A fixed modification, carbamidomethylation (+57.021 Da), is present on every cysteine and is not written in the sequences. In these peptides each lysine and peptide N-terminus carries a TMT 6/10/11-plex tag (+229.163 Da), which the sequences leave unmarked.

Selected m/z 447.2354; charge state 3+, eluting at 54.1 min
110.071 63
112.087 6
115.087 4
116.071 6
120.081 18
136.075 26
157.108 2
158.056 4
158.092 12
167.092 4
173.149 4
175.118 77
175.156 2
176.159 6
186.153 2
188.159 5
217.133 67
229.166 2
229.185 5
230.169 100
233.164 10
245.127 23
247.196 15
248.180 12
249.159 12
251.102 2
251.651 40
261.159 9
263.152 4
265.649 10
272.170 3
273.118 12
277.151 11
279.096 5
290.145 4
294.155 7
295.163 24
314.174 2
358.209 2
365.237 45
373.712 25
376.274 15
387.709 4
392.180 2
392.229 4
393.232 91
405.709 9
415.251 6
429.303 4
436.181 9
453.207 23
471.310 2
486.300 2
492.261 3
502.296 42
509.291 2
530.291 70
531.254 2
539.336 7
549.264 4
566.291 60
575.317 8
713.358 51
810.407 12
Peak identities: 230.17 cleaved tag | 393.23 b1 | 175.12 y1 | 530.29 b2 | 217.13 PF-CO internal | 110.07 immonium H | 566.29 y4 | 713.36 y5 | 365.24 a1 | 502.30 a2 | 136.08 immonium Y | 245.13 PF internal | 453.21 y3 | 120.08 immonium F | 158.09 y1-NH3 | 810.41 y6 | 273.12 y2-NH3 | 265.65 b2²⁺ | 233.16 FL-CO internal | 436.18 y3-NH3 | 405.71 y6²⁺ | 261.16 FL internal | 112.09 immonium R-NH3 | 279.10 YD internal | 290.15 y2 | 387.71 b4²⁺ | 549.26 y4-NH3 | 251.10 YD-CO internal | 358.21 PFL internal | 314.17 b3²⁺ | 157.11 y1-H2O | 392.18 LYD internal
Match: YHPFLYDR [very strong, 99%]
Mods: only the fixed ones
Chemical formula: C62[13C]4H91N14[15N]O15
Calculated mass: 1338.6924 Da
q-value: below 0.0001
Protein: Structural maintenance of chromosomes flexible hinge domain-containing protein 1 (Smchd1, Q6P5D8)
Species: Mus musculus

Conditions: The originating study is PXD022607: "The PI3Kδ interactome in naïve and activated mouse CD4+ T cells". The sample derives from Mus musculus. Proteins were cut into peptides with trypsin. Acquisition details: instrument Q Exactive Plus, fragmentation HCD.